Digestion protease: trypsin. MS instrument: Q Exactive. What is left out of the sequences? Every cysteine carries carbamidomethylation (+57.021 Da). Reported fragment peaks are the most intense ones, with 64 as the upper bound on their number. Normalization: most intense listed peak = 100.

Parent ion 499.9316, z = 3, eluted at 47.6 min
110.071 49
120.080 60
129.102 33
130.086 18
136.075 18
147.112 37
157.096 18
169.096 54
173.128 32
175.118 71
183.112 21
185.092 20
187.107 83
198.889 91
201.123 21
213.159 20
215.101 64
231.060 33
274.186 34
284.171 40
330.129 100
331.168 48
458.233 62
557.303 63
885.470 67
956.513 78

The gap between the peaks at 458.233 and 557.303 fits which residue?
The difference is 99.070, which corresponds to valine (V), residue mass 99.068.

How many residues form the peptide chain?
14 residues.

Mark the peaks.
{"110.071": "imm. H", "129.102": "y1-H2O", "130.086": "y1-NH3", "147.112": "y1", "173.128": "internal SL-CO", "183.112": "internal SL-H2O", "187.107": "a2", "201.123": "internal SL", "213.159": "internal VL", "215.101": "b2", "231.060": "internal DD", "284.171": "y2", "330.129": "b3", "458.233": "y4", "557.303": "y5", "885.470": "y8", "956.513": "y9"}

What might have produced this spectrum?
VDDVLASLQVSSHK (confident, 99%)